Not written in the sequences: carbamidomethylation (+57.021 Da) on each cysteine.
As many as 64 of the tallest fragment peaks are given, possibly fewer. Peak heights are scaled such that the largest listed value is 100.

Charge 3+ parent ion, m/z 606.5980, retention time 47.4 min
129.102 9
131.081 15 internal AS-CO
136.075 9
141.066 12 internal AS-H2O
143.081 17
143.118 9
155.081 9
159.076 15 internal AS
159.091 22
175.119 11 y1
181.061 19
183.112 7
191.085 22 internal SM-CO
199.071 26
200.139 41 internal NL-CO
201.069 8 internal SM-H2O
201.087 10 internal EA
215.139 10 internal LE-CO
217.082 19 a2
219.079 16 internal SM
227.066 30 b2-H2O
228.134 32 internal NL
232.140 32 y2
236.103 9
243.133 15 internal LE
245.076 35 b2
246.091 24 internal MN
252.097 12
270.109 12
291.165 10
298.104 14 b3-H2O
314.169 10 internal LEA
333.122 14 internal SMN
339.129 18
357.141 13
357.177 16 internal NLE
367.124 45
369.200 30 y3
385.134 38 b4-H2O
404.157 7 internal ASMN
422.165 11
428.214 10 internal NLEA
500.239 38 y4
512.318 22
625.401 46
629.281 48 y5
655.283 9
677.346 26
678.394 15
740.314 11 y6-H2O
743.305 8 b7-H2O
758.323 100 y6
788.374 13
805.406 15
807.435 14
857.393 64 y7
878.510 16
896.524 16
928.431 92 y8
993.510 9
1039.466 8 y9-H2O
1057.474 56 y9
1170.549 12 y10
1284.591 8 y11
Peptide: EDASMNLEAVEEMHGR
Certainty: 0.99
Modifications: none
Formula: C72H116N22O29S2
Theoretical neutral mass: 1816.7720 Da
Intensity explained: 67%
Cleavages seen: 12 of 15
Protein match: Urease accessory protein UreG (ureG, Q09066)
Taxon: Helicobacter pylori

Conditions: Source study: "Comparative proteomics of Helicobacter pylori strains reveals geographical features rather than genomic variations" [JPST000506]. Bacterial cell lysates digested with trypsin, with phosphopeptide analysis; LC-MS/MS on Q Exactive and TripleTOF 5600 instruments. Conditions of this sample: organism: Helicobacter pylori. The proteins were cleaved with trypsin.